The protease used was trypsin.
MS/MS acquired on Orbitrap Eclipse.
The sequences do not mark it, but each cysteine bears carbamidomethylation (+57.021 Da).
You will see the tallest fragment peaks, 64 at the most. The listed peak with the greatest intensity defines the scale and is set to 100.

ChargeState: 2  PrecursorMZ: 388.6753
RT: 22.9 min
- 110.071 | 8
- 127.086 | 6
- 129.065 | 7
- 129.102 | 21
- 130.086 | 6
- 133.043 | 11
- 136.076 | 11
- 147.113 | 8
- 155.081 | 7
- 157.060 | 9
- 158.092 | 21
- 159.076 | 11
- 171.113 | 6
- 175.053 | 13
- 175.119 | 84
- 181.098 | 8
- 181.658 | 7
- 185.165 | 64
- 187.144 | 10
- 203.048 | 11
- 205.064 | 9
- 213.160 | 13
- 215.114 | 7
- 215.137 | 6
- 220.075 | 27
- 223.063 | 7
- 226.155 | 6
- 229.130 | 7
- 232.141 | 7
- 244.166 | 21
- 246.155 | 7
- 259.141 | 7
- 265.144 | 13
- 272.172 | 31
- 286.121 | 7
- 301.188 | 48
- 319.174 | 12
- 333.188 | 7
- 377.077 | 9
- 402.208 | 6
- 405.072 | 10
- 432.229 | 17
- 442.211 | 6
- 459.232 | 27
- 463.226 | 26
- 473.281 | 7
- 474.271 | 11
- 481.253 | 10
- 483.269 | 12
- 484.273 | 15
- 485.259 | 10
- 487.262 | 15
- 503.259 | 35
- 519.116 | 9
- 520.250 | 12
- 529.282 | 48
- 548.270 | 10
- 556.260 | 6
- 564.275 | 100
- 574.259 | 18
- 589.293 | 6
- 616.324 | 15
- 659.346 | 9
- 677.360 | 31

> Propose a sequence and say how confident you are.
#1 CSPMGPK | 99%

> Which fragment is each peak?
* 129.102 = y1-18
* 130.086 = y1-17
* 133.043 = a1
* 147.113 = y1
* 220.075 = a2
* 226.155 = y2-18
* 244.166 = y2
* 265.144 = y5^2+
* 286.121 = int. PMG
* 301.188 = y3
* 432.229 = y4
* 529.282 = y5

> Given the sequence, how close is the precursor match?
Theory gives m/z 388.6751; the error is then +0.5 ppm.

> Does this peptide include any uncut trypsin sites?
No, none.

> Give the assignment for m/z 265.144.
The signal at m/z 265.144 corresponds to y5^2+, namely the last 5 residues (PMGPK), charge 2+.